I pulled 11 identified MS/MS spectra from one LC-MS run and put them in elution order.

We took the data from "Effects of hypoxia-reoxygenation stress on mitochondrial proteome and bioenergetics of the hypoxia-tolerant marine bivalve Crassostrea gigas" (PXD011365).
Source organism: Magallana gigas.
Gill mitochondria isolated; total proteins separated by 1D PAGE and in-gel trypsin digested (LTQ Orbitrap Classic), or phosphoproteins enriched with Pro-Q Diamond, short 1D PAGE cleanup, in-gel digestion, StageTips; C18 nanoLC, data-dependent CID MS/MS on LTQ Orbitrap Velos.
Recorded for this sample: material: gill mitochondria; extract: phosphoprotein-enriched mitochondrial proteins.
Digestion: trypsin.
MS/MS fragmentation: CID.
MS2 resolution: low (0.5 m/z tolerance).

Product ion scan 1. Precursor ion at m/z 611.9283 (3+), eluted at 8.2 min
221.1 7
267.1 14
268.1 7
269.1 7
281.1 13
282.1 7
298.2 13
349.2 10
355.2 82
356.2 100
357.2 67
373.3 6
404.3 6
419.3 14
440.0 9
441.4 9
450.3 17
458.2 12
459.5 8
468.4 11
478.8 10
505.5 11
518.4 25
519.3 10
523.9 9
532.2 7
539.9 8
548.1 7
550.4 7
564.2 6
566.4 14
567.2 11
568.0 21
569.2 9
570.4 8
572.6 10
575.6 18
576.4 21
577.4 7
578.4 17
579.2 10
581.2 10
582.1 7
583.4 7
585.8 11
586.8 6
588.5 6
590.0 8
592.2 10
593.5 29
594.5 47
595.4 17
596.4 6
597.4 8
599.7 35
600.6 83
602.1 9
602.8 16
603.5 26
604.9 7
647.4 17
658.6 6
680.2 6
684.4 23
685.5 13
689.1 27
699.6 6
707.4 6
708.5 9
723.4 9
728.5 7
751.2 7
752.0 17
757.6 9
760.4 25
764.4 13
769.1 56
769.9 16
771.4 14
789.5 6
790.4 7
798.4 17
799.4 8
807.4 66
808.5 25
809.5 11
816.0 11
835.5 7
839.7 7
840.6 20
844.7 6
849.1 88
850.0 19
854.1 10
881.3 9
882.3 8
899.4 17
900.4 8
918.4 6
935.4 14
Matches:
#1 HC(+57.02)C(+57.02)PENTKC(+57.02)EVSQGK (confidence 0.99)
Bonds covered: 12 of 14
Fragment matches: 298.2 is b2, 404.3 is y7++, 419.3 is y4, 450.3 is b7++, 458.2 is b3, 468.4 is y8++, 518.4 is y5, 519.3 is y5 isotope, 594.5 is b9++, 647.4 is y6, 684.4 is b5, 685.5 is b5 isotope, 689.1 is y12++, 708.5 is b11++, 752.0 is b12++, 769.1 is y13++, 790.4 is y7-NH3, 798.4 is b6, 799.4 is b6 isotope, 807.4 is y7, 808.5 is y7 isotope, 816.0 is b13++, 849.1 is y14++, 881.3 is b7-H2O, 899.4 is b7, 900.4 is b7 isotope, 935.4 is y8

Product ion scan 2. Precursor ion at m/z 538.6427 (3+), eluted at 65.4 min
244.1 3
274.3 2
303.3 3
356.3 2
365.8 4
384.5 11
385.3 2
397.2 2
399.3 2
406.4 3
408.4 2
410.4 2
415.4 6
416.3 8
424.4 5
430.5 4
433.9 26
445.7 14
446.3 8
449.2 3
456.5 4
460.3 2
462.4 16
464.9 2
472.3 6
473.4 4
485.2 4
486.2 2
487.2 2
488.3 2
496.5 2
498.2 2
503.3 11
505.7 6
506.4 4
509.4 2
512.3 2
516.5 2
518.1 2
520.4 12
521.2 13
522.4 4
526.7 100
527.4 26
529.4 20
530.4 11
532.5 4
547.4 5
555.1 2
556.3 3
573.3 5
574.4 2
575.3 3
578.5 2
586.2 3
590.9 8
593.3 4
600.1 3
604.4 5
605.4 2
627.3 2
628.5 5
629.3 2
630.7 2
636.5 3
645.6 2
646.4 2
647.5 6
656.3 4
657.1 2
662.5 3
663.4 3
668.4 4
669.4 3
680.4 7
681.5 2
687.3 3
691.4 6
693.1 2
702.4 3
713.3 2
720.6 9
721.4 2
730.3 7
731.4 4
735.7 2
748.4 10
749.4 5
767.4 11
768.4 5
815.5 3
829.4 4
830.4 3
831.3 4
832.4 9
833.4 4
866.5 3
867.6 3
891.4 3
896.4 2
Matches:
#1 ALRPMVVVGSTSLQR (confidence 0.99)
Bonds covered: 9 of 14
Fragment matches: 303.3 is y2, 384.5 is b7++, 416.3 is y3, 433.9 is b8++, 462.4 is b9++, 503.3 is y4, 604.4 is y5, 605.4 is y5 isotope, 668.4 is b6, 691.4 is y6, 720.6 is b14++, 748.4 is y7, 767.4 is b7, 768.4 is b7 isotope, 866.5 is b8

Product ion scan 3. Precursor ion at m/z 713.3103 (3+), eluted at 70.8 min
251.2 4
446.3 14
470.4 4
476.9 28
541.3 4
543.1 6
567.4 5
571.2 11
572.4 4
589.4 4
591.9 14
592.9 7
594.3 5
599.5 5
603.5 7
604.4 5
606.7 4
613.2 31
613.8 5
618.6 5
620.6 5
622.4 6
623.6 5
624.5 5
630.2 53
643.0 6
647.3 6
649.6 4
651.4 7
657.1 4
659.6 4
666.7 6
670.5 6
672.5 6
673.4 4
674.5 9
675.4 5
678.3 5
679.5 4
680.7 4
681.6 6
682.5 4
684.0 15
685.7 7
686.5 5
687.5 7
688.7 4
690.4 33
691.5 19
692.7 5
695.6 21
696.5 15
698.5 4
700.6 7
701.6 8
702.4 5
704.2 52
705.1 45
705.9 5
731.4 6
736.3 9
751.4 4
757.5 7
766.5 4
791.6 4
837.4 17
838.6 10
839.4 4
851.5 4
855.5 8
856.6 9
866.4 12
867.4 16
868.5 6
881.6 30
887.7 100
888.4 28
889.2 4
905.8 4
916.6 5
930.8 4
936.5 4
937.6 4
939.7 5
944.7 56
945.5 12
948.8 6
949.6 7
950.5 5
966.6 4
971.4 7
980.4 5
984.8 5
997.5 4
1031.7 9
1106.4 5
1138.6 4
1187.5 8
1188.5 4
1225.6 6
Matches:
#1 SYNPYFGC(+57.02)SIGC(+57.02)TDANRR (confidence 0.90)
Bonds covered: 4 of 17
From protein: Signal peptide, CUB and EGF-like domain-containing protein 1 (CGI_10004590, K1PHT2)
Protein's organism: Magallana gigas
Fragment matches: 251.2 is b2, 630.2 is y16+++, 684.0 is y12++, 704.2 is b12++, 887.7 is y15++, 944.7 is y16++

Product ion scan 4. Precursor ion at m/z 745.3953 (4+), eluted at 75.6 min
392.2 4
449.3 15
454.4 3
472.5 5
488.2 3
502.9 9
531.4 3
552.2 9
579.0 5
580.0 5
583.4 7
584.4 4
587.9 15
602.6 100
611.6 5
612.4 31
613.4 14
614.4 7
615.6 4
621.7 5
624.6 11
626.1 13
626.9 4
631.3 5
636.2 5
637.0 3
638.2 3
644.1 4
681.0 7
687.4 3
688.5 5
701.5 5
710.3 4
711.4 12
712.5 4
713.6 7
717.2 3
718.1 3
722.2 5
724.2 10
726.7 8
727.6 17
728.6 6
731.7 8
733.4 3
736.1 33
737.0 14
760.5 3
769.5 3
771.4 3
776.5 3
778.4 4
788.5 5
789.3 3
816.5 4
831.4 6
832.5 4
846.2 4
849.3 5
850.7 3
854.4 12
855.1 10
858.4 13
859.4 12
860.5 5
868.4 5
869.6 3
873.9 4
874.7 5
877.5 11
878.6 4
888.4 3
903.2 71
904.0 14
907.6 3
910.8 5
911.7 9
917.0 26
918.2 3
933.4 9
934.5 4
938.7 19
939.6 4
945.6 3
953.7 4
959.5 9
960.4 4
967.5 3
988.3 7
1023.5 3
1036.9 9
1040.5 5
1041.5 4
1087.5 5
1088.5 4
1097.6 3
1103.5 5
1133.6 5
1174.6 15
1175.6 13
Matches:
#1 TEQEKPPPPVAPPAGPSNLKPSLDQIDR (confidence 0.99)
Bonds covered: 8 of 27
Fragment matches: 488.2 is b4, 502.9 is b9++, 531.4 is y4, 552.2 is b10++, 587.9 is b11++, 602.6 is y17+++, 626.1 is y18+++, 711.4 is b14-H2O++, 854.4 is y16++, 903.2 is y17++, 907.6 is b8, 917.0 is y26+++, 938.7 is y18++, 1036.9 is y20++, 1103.5 is b10, 1174.6 is b11, 1175.6 is b11 isotope

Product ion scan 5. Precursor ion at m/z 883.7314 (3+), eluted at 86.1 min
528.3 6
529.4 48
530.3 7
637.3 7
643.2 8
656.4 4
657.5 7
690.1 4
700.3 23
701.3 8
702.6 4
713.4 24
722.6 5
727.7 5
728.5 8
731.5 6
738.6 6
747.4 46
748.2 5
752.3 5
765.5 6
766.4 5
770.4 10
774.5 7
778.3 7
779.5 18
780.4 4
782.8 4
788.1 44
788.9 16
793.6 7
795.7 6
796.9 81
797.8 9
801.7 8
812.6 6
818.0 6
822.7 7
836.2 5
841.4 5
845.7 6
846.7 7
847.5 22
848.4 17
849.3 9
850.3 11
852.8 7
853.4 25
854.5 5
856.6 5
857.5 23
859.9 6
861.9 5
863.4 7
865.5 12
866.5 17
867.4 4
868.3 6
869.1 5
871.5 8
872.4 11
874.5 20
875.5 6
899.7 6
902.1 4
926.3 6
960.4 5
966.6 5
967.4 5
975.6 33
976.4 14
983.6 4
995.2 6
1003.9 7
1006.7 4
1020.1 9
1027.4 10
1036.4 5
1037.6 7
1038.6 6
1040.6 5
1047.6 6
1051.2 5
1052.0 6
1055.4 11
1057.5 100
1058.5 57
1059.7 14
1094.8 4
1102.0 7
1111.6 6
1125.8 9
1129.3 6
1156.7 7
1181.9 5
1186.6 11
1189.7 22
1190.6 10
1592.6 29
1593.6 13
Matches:
#1 NYNSTDTSHTDAADVPLFGDQQPR (confidence 0.99)
Bonds covered: 11 of 23
From protein: Transmembrane protein 243 (A0A8W8LV86)
Protein's organism: Magallana gigas
Fragment matches: 528.3 is y4, 529.4 is y9++, 643.2 is y5, 700.3 is y6, 701.3 is y6 isotope, 747.4 is b14++, 778.3 is b7-H2O, 788.1 is b15-H2O++, 796.9 is b15++, 847.5 is y7, 960.4 is y8, 975.6 is b18++, 1003.9 is b19++, 1020.1 is b9, 1057.5 is y9, 1058.5 is y9 isotope, 1125.8 is b21++, 1156.7 is y10, 1186.6 is y22++, 1189.7 is b22++, 1592.6 is b15, 1593.6 is b15 isotope

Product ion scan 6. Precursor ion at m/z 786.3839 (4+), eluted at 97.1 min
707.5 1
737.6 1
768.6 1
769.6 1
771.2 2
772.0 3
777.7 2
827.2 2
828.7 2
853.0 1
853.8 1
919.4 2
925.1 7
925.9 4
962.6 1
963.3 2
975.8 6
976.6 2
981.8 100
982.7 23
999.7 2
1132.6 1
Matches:
#1 TVGINTGHVGTSDFTLEDGDRSFAVAQGYK (confidence 0.90)
Bonds covered: 3 of 29
Fragment matches: 772.0 is y14++, 925.1 is y26+++, 981.8 is y28+++

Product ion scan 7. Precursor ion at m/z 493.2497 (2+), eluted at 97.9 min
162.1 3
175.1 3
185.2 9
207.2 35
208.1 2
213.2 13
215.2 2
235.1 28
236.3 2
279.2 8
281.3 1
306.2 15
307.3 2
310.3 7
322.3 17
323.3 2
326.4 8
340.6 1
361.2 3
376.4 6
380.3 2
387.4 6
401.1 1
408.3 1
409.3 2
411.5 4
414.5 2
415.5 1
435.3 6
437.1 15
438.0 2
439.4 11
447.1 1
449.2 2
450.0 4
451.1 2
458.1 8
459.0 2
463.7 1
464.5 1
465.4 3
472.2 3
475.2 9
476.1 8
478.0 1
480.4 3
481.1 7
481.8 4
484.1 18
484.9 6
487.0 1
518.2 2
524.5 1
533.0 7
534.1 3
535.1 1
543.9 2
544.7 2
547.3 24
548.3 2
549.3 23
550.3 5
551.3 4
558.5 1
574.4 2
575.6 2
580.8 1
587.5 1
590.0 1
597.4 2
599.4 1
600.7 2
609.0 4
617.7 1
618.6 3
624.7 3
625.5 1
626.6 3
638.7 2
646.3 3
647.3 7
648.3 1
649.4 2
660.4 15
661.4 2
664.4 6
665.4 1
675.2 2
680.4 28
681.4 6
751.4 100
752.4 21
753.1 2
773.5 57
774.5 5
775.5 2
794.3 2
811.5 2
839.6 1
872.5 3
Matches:
#1 SFAMNIFR (confidence 0.99)
Bonds covered: 6 of 7
From protein: Very long-chain specific acyl-CoA dehydrogenase, mitochondrial (A0A8W8IL55)
Protein's organism: Magallana gigas
Fragment matches: 175.1 is y1, 207.2 is a2, 235.1 is b2, 306.2 is b3, 322.3 is y2, 435.3 is y3, 484.1 is p-H2O++, 549.3 is y4, 550.3 is y4 isotope, 551.3 is b5, 646.3 is b6-H2O, 647.3 is b6-NH3, 648.3 is b6-NH3 isotope, 664.4 is b6, 665.4 is b6 isotope, 680.4 is y5, 681.4 is y5 isotope, 751.4 is y6, 752.4 is y6 isotope, 794.3 is b7-NH3, 811.5 is b7

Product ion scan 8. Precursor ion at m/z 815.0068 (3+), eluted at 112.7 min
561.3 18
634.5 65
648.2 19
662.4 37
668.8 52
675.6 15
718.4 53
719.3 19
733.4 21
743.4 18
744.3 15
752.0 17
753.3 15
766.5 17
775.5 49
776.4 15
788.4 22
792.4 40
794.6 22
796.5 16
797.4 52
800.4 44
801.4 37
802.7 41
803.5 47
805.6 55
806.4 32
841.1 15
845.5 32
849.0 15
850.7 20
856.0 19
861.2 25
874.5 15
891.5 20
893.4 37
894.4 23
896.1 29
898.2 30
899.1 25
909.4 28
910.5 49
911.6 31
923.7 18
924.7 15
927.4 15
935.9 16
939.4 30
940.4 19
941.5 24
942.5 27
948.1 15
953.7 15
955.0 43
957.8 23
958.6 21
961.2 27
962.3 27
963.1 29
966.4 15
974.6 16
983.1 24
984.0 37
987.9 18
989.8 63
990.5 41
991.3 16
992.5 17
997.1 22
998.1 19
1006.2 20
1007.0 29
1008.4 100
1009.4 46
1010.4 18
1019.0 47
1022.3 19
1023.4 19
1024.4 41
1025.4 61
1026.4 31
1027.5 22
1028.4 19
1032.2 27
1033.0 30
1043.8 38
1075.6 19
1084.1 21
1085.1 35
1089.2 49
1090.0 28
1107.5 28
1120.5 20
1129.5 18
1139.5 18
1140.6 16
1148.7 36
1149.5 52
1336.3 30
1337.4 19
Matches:
#1 NADMSEDMQQDAVDC(+57.02)ATTALEK (confidence 0.99)
Bonds covered: 13 of 21
Fragment matches: 561.3 is y5, 648.2 is b6, 662.4 is y6, 668.8 is b12++, 718.4 is b13++, 733.4 is y7, 775.5 is y14++, 841.1 is y15++, 856.0 is b15++, 891.5 is b16++, 893.4 is y8, 963.1 is y17++, 992.5 is b18++, 1008.4 is y9, 1009.4 is y9 isotope, 1019.0 is b19-H2O++, 1022.3 is b9, 1107.5 is y10, 1129.5 is y20++, 1336.3 is b12, 1337.4 is b12 isotope

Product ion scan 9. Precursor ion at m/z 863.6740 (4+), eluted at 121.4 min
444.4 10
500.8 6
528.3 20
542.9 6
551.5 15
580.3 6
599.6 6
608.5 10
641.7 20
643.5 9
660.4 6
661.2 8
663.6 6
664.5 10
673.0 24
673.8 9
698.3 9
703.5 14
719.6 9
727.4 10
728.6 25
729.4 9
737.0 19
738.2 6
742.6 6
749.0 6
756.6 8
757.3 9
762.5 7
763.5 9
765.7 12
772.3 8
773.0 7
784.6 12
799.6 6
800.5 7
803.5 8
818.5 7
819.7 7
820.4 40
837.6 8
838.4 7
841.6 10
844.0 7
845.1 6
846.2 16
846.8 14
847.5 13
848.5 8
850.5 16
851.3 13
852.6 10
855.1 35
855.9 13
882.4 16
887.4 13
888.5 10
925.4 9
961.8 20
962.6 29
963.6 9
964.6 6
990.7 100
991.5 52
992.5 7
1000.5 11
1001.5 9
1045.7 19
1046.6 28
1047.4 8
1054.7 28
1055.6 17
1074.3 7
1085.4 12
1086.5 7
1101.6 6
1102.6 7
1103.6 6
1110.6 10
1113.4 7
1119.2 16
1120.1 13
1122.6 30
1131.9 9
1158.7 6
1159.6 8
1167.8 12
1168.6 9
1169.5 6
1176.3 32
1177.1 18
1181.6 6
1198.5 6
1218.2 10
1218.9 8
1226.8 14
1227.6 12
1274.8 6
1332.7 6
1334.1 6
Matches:
#1 RTVGNPFDLTNEQGPQVDQEQTDKIMSYIK (confidence 0.99)
Bonds covered: 10 of 29
Fragment matches: 444.4 is b8++, 500.8 is b9++, 528.3 is b5, 551.5 is b10++, 673.0 is b12++, 703.5 is y18+++, 737.0 is b13++, 772.3 is b7, 784.6 is y20+++, 882.4 is y7, 887.4 is b8, 888.5 is b8 isotope, 990.7 is y17++, 1000.5 is b9, 1054.7 is y18++, 1101.6 is b10, 1113.4 is b20++, 1119.2 is y19++, 1176.3 is y20++, 1198.5 is b11-NH3, 1226.8 is y21++ or y10

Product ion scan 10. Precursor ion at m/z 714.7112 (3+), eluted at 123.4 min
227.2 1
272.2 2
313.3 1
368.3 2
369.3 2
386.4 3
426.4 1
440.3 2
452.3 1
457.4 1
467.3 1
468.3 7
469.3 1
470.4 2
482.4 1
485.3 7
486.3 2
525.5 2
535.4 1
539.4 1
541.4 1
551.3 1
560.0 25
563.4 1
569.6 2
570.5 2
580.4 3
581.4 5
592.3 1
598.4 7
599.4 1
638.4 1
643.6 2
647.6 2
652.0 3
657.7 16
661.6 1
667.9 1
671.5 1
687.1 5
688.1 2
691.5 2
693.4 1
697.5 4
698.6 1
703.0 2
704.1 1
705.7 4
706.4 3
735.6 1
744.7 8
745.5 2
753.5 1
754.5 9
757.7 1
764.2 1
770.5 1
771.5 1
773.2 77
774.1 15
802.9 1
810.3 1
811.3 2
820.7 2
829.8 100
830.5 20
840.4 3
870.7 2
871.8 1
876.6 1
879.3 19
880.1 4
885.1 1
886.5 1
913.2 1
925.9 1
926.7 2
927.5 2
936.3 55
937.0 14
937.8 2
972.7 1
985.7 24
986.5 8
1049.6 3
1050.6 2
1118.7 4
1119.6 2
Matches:
#1 TAVNVLGDSFGAGIVEHLSQK (confidence 0.99)
Bonds covered: 7 of 20
Fragment matches: 368.3 is b4-H2O, 386.4 is b4, 468.3 is b5-NH3, 469.3 is b5-NH3 isotope, 485.3 is b5, 486.3 is b5 isotope, 580.4 is b6-H2O, 581.4 is b6-NH3, 598.4 is b6, 599.4 is b6 isotope, 657.7 is y19+++, 687.1 is y13++, 744.7 is y14++, 773.2 is y15++, 829.8 is y16++, 879.3 is y17++, 936.3 is y18++, 985.7 is y19++

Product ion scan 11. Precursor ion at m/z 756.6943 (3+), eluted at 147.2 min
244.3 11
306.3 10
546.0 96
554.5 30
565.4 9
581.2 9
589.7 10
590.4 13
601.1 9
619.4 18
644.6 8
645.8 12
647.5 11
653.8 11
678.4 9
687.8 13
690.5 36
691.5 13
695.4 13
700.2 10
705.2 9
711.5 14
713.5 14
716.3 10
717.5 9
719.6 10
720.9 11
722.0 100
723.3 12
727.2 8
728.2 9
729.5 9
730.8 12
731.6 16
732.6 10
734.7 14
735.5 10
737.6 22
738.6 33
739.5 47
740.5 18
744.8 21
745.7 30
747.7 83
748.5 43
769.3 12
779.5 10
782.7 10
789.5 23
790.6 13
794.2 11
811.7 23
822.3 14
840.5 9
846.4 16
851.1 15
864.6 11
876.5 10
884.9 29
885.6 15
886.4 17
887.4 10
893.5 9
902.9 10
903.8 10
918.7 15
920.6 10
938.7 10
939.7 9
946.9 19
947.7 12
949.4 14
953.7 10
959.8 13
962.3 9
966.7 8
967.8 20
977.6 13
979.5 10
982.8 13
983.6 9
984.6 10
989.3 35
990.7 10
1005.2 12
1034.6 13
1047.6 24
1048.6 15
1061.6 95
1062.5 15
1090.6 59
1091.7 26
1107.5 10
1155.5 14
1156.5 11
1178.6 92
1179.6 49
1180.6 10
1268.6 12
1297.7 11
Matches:
#1 (+42.01)-SAGGGGAFGAGM(+15.99)AGAPFDPVQFIK (confidence 0.99)
Bonds covered: 13 of 23
From protein: Synaptogyrin (CGI_10012982, K1QGZ9)
Protein's organism: Magallana gigas
Fragment matches: 554.5 is b14++, 589.7 is b15++, 713.5 is y6-H2O, 731.6 is y6, 738.6 is y14-H2O++, 747.7 is y14++, 769.3 is b18++, 811.7 is y16++, 846.4 is y7, 884.9 is y17++, 920.6 is y18++, 977.6 is y20++, 979.5 is b12, 1005.2 is b22++, 1034.6 is y22++, 1061.6 is b23++, 1090.6 is y9, 1091.7 is y9 isotope, 1107.5 is b14, 1178.6 is b15, 1179.6 is b15 isotope